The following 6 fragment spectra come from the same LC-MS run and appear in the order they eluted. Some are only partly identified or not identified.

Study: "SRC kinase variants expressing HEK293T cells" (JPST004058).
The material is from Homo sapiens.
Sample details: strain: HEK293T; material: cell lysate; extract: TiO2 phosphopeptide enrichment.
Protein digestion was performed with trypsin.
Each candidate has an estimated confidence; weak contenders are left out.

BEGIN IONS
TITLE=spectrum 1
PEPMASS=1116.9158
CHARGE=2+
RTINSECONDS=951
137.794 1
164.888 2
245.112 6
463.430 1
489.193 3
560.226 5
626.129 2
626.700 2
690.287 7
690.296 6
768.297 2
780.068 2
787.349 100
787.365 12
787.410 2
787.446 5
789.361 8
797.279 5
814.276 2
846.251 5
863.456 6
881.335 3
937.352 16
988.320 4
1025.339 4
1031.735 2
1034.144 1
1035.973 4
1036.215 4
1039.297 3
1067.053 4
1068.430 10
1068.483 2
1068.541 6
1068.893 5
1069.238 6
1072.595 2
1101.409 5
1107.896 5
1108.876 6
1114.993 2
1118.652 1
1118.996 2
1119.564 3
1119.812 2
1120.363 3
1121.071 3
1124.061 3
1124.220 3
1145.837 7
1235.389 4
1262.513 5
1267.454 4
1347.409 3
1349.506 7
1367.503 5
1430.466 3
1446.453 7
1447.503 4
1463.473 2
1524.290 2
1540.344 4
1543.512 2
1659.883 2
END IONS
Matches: {"GSSEQAES[Phospho]DNM[Oxidation]DVPPEDDSK": "90%"}
Modified residues: phosphorylation on S8 and oxidation on M11 | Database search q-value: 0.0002
What each peak is: [(690.296, "y6"), (787.349, "y7"), (1262.513, "y11"), (489.193, "b5"), (560.226, "b6"), (1347.409, "b12"), (1446.453, "b13"), (1543.512, "b14"), (1107.896, "p-H2O++")]

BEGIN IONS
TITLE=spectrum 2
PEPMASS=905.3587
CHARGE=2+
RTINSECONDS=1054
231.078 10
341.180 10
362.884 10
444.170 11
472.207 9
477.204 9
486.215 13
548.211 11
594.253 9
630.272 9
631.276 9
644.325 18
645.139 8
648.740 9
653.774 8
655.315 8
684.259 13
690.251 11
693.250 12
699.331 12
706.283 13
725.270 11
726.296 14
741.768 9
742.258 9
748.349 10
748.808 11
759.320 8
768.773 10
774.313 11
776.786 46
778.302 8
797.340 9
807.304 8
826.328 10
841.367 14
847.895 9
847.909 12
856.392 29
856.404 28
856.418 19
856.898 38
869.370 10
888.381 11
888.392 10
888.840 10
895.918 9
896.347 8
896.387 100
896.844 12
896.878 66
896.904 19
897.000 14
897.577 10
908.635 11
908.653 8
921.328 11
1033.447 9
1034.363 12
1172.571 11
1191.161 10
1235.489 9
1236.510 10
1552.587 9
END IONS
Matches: {"TGVAGEDMQDNSGTY[Phospho]GK": "85%"}
Modified residues: phosphorylation on Y15
What each peak is: [(548.211, "y4"), (921.328, "y8"), (1552.587, "y14"), (776.786, "y14++"), (826.328, "y15++"), (630.272, "b7"), (896.347, "p-H2O++"), (896.844, "p-NH3++")]

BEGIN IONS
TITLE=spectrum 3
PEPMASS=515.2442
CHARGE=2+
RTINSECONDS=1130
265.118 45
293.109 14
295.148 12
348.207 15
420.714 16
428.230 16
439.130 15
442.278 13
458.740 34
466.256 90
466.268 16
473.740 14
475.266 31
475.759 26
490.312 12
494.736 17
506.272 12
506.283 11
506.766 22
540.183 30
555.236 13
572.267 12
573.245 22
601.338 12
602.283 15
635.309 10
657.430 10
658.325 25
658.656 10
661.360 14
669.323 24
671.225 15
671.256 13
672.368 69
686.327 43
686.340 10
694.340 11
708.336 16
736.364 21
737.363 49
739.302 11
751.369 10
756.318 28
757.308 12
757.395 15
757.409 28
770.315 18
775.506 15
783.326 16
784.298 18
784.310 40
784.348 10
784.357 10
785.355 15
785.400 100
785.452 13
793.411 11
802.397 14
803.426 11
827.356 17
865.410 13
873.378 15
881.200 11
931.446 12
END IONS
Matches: {"RS[Phospho]SEMLVK": "55%", "RSS[Phospho]EMLVK": "40%"}
What each peak is for the leading candidate: [(490.312, "y4"), (873.378, "y7"), (540.183, "b4"), (671.225, "b5"), (784.310, "b6"), (601.338, "y5-H2O"), (573.245, "b5-H3PO4"), (686.327, "b6-H3PO4"), (785.400, "b7-H3PO4"), (756.318, "a6"), (466.256, "p-H3PO4++")]

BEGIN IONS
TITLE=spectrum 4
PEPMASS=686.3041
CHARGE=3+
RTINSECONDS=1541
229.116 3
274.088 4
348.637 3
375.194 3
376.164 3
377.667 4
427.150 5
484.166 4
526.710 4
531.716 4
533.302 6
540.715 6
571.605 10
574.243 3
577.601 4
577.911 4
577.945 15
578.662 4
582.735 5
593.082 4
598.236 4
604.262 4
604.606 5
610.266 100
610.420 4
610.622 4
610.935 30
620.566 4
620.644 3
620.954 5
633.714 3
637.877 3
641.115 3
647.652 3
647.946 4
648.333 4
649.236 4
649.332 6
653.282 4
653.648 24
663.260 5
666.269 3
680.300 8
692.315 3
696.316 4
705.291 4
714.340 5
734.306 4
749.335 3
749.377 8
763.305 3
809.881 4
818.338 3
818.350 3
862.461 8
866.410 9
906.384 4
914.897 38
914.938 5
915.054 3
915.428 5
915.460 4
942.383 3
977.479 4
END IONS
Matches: {"VEPPHSS[Phospho]HEDLTDGLSTR": "50%", "VEPPHS[Phospho]SHEDLTDGLSTR": "40%"}
What each peak is for the leading candidate: [(533.302, "y5"), (648.333, "y6"), (749.377, "y7"), (375.194, "y7++"), (862.461, "y8"), (977.479, "y9"), (914.897, "y16++"), (610.266, "y16+++"), (653.282, "y17+++"), (229.116, "b2"), (540.715, "b9++"), (598.236, "b10++"), (705.291, "b12++"), (906.384, "y16-NH3++"), (653.648, "p-H3PO4+++"), (680.300, "p-H2O+++")]

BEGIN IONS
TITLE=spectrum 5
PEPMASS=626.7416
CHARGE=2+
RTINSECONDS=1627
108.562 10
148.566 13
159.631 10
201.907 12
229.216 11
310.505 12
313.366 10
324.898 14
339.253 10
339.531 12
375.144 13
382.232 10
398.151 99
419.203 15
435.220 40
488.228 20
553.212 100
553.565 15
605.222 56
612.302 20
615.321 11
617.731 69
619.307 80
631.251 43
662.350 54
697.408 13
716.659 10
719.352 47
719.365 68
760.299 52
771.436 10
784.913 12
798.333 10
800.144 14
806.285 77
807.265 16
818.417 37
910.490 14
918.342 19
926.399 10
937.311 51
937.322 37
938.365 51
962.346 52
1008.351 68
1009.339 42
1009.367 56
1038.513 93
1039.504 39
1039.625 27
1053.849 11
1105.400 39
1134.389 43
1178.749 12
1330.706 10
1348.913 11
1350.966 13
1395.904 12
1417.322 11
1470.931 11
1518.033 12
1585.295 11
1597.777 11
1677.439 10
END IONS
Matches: {"FPAMSDAY[Phospho]DR": "90%"}
Modified residues: phosphorylation on Y8
What each peak is: [(806.285, "y6"), (937.311, "y7"), (1008.351, "y8"), (1105.400, "y9"), (553.212, "y9++"), (631.251, "b6-H2O"), (617.731, "p-H2O++")]

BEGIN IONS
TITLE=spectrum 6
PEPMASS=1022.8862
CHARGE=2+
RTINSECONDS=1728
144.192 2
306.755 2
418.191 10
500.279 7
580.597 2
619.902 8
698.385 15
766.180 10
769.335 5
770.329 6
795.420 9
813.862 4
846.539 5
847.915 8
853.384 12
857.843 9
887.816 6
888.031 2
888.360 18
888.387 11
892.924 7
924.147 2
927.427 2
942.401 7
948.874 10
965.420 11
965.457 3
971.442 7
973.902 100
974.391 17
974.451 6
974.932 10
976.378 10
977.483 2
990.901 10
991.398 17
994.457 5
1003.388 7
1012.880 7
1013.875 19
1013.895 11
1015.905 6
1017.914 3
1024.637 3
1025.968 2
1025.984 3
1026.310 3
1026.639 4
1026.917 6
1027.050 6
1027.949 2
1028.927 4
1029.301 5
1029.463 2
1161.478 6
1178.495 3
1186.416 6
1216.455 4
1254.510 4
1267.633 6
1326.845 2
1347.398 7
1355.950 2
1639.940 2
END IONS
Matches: {"MSC[Carbamidomethyl]FSRPS[Phospho]M[Oxidation]S[Phospho]PTPLDR": "20%", "MS[Phospho]C[Carbamidomethyl]FSRPSM[Oxidation]S[Phospho]PTPLDR": "15%", "MSC[Carbamidomethyl]FS[Phospho]RPSM[Oxidation]S[Phospho]PTPLDR": "10%"}
What each peak is for the leading candidate: [(500.279, "y4"), (698.385, "y6"), (1347.398, "b10"), (1178.495, "y10-H3PO4"), (948.874, "y15-NH3++"), (973.902, "p-H3PO4++"), (1013.875, "p-H2O++")]